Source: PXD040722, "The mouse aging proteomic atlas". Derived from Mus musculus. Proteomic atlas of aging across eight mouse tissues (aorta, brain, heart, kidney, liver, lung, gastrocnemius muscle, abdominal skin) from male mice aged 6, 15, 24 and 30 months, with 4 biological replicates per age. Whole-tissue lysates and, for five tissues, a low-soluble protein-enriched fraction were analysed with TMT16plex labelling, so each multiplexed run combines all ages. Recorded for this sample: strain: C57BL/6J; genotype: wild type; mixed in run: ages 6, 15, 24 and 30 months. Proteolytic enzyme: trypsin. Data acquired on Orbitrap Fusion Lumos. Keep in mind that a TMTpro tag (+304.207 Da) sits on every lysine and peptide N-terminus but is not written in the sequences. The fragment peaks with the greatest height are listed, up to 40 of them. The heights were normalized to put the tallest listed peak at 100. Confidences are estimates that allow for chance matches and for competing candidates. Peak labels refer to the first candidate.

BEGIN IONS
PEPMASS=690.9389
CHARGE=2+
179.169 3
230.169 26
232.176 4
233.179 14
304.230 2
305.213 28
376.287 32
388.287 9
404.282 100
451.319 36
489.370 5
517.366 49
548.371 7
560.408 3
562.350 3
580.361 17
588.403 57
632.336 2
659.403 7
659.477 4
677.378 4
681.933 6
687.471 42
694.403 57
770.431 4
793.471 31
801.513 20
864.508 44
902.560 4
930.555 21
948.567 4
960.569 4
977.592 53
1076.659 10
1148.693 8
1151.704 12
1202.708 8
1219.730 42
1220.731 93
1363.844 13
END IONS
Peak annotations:
mz,ion
451.319,y(1) +K
580.361,y(2) +E
694.403,y(3) +N
793.471,y(4) +V
864.508,y(5) +A
977.592,y(6) +I
404.282,b(1) +V
517.366,b(2) +I
588.403,b(3) +A
687.471,b(4) +V
801.513,b(5) +N
930.555,b(6) +E
562.350,y(2)-H2O
677.378,y(3)-NH3
960.569,y(6)-NH3
376.287,a(1)
489.370,a(2)
560.408,a(3)
659.477,a(4)
902.560,a(6)
681.933,p-H2O^2
305.213,tag ion
Likeliest peptide: VIAVNEK (very strong, 99%)
Calculated mass: 1379.8633 Da
Error: -0.1 ppm
Share of listed intensity explained: 70%
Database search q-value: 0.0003
Neutral mass: 1379.863 Da
Stretches of unproven order: none